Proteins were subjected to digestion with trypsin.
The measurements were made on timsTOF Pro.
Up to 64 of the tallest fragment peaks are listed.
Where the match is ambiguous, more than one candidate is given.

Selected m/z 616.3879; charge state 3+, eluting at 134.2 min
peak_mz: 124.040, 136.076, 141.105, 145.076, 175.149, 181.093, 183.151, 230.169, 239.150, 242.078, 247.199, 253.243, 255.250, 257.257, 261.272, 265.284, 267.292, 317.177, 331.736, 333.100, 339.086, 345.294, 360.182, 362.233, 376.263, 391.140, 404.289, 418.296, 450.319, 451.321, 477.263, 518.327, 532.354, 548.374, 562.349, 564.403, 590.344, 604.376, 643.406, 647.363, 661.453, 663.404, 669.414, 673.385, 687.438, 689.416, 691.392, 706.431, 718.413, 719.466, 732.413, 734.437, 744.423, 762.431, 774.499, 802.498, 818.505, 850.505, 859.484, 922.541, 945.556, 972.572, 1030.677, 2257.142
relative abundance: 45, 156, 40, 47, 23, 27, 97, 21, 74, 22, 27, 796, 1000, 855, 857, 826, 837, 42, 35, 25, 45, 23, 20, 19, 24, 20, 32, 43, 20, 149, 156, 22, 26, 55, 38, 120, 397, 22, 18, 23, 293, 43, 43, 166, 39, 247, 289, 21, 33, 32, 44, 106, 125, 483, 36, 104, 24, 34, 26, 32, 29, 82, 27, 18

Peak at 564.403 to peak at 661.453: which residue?
With a residue mass of 97.053, proline (P) matches the gap of 97.050.

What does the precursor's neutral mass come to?
With 1.00728 as the proton mass, (m/z − 1.00728) × 3 = 1846.142 Da.

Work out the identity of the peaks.
| m/z | ion |
|---|---|
| 451.32 | y1 +K[+304.2071] |
| 564.40 | y2 +L |
| 661.45 | y3 +P |
| 362.23 | b1 +[+304.2071]-G |
| 477.26 | b2 +D |
| 590.34 | b3 +I |
| 691.39 | b4 +T |
| 762.43 | b5 +A |
| 859.48 | b6 +P |
| 972.57 | b7 +L |
| 673.39 | b4-H2O |
| 744.42 | b5-H2O |
| 562.35 | a3 |
| 734.44 | a5 |

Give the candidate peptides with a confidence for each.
{"[+304.2071]-GDITAPLITPLK[+304.2071]": "99%"}

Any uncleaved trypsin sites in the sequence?
It has none.

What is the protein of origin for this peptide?
Deoxynucleoside triphosphate triphosphohydrolase SAMHD1 (A0A8C2M3H4), residues 625 to 636; the same sequence is also encoded elsewhere (other genes: 1).